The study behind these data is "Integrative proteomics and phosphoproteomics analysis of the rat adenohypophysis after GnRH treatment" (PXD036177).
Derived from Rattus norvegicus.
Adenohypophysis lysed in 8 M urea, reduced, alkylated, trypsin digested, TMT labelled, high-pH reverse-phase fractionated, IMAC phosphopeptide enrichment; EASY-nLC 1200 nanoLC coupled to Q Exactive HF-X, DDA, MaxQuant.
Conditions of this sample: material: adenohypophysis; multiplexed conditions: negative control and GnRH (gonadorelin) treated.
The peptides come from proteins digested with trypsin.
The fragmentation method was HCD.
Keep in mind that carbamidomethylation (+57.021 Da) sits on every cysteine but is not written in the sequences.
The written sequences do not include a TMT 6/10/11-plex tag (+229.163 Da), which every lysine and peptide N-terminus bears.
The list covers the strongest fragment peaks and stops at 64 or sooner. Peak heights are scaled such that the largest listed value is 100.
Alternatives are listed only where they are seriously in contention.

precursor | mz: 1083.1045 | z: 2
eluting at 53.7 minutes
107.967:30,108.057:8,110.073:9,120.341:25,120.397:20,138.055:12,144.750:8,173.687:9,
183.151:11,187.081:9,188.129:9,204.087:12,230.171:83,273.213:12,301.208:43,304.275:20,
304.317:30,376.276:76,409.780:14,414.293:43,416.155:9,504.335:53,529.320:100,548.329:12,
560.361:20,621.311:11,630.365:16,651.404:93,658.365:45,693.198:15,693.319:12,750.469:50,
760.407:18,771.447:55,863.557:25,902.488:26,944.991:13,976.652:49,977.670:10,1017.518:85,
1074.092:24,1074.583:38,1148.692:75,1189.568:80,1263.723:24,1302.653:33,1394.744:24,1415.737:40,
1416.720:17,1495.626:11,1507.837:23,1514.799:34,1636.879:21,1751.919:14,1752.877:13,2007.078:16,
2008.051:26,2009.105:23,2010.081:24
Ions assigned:
376.276 y1 +K
504.335 y2 +Q
651.404 y3 +F
750.469 y4 +V
863.557 y5 +I
976.652 y6 +I
1148.692 y8 +GD
1263.723 y9 +D
1394.744 y10 +M
1507.837 y11 +L
1636.879 y12 +E
1751.919 y13 +D
301.208 b1 +A
414.293 b2 +L
529.320 b3 +D
658.365 b4 +E
771.447 b5 +L
902.488 b6 +M
1017.518 b7 +D
1189.568 b9 +GD
1302.653 b10 +I
1415.737 b11 +I
1514.799 b12 +V
273.213 a1
630.365 a4
1074.092 precursor-H2O^2+
1074.583 precursor-NH3^2+
230.171 whole tag
Match: ALDELMDGDIIVFQK - 99%
Modified residues: only the fixed ones
Molecular formula: C92[13C]8H163N19[15N]2O29S
Calculated monoisotopic mass: 2164.1855 Da
Error: +4.1 ppm
Protein: Ubiquitin carboxyl-terminal hydrolase 7 (Usp7, Q4VSI4)
Order not shown by the fragments: G8-D9